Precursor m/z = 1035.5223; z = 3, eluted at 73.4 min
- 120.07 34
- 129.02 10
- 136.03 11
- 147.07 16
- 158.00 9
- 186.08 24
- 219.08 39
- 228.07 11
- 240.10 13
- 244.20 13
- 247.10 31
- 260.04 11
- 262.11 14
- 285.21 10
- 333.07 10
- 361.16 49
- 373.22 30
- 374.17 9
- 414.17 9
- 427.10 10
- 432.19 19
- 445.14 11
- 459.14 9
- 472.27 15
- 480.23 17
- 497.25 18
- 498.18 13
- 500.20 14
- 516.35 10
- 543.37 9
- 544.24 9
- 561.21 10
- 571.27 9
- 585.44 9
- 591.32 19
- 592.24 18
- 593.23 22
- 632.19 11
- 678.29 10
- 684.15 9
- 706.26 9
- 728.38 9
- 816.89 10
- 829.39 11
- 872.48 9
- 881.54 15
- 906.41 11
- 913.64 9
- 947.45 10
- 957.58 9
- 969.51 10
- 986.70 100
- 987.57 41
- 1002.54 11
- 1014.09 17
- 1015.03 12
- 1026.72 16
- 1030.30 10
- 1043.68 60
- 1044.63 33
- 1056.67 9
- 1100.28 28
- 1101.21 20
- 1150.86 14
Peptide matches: {"VFNAEEDTLNPLEC[Carbamidomethyl]MGVEVKDELVIIK": "99%"}
Modified residues: carbamidomethylation on C14
Chemical formula: C136H222N32O46S2
Calculated monoisotopic mass: 3103.5457 Da
Precursor error: -0.2 ppm
Matched intensity: 52%
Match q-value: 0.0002
Organism: Saccharomyces cerevisiae
Precursor neutral mass: 3103.545 Da
Residues whose order the peaks leave open: V1-F2, E6-D7, P11-L12, E13-E18, D21-E22
Peak identities:
147.07 → y_1
260.04 → y_2
373.22 → y_3
472.27 → y_4
585.44 → y_5
829.39 → y_7
957.58 → y_8
1056.67 → y_9
881.54 → y_15^2
986.70 → y_17^2
1043.68 → y_18^2
1100.28 → y_19^2
1150.86 → y_20^2
247.10 → b_2
361.16 → b_3
432.19 → b_4
561.21 → b_5
906.41 → b_8
129.02 → y_1-H2O
414.17 → b_4-H2O
219.08 → a_2
333.07 → a_3
816.89 → y_14^2 or b_14^2
120.07 → immonium F
374.17 → y_3+i

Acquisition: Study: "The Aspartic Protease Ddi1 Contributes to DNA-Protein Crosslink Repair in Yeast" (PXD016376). The biological material was derived from Saccharomyces cerevisiae. Sample conditions: material: chromatin fraction. The proteins underwent trypsin digestion. Instrument: Orbitrap Fusion (fragmentation by HCD). Fragment tolerance: 0.5 m/z.